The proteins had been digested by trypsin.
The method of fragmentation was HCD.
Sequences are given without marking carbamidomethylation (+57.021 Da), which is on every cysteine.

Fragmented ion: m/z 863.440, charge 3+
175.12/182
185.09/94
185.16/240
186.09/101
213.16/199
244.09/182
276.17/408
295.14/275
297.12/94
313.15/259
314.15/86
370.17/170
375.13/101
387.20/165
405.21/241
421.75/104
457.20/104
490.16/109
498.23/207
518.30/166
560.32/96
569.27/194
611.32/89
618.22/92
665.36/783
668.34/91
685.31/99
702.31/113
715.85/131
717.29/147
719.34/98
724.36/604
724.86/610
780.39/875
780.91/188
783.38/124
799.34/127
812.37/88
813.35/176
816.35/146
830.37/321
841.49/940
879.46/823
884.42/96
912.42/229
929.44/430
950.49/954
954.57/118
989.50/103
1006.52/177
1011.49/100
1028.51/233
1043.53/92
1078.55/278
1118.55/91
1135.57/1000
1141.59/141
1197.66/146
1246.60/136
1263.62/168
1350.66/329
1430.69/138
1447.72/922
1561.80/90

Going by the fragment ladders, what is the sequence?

In neutral form, the 3+ precursor at m/z 863.440 has a mass of 2587.298 Da.

The y series is read from the C-terminus and starts from water plus a proton (19.018):
y1 175.12: +156.10 = R
y2 276.17: +101.05 = T
y3 405.21: +129.04 = E
y4 518.30: +113.09 = L/I
y5 665.36: +147.06 = F
y6 780.39: +115.03 = D
y7 879.46: +99.07 = V
y8 950.49: +71.03 = A
y9 1078.55: +128.06 = Q
y10 1135.57: +57.02 = G
y12 1350.66: +215.09 = maybe N + T, or Q + S; order not shown
y13 1447.72: +97.06 = P
How far from the last y ion to MH+? 1140.59 = a gap that this step does not resolve

b series (read from the N-terminus; start 1.007, a proton):
b2 213.16: +212.15 = maybe L/I + V; order not shown
b ion 702.31: +489.15 = a gap that this step does not resolve
b ion 830.37: +128.06 = Q
b ion 929.44: +99.07 = V
b ion 1028.51: +99.07 = V
b ion 1141.59: +113.08 = L/I

Together the steps give [212.15][489.15]QVVLP[215.09]GQAVDFLETR, with each open stretch written as its mass. L stands for leucine or isoleucine, which have the same mass.

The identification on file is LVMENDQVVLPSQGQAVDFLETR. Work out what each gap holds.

212.15 = LV (calculated 212.152)
489.15 = MEND (calculated 489.153)
215.09 = SQ (calculated 215.091)
The peptide's calculated mass is 2587.295 Da.

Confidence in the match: secure, 99%
Fragment matches:
| m/z | ion |
|---|---|
| 175.12 | y(1) |
| 185.09 | PS internal |
| 185.16 | a(2) |
| 186.09 | QG internal |
| 213.16 | b(2) |
| 244.09 | EN internal |
| 276.17 | y(2) |
| 295.14 | PSQ-H2O internal |
| 313.15 | PSQ internal |
| 370.17 | PSQG internal |
| 375.13 | MEN internal |
| 387.20 | y(3)-H2O |
| 405.21 | y(3) |
| 457.20 | NDQV internal |
| 490.16 | MEND internal |
| 498.23 | PSQGQ internal |
| 518.30 | y(4) |
| 569.27 | b(5)-H2O |
| 665.36 | y(5) |
| 702.31 | b(6) |
| 715.85 | y(13)-NH3(2+) |
| 724.36 | y(13)(2+) |
| 724.86 | y(13)(2+)+i |
| 780.39 | y(6) |
| 780.91 | y(14)(2+) |
| 813.35 | b(7)-NH3 |
| 830.37 | b(7) |
| 879.46 | y(7) |
| 912.42 | b(8)-NH3 |
| 929.44 | b(8) |
| 950.49 | y(8) |
| 1028.51 | b(9) |
| 1078.55 | y(9) |
| 1118.55 | y(10)-NH3 |
| 1135.57 | y(10) |
| 1141.59 | b(10) |
| 1246.60 | y(11)-NH3 |
| 1350.66 | y(12) |
| 1430.69 | y(13)-NH3 |
| 1447.72 | y(13) |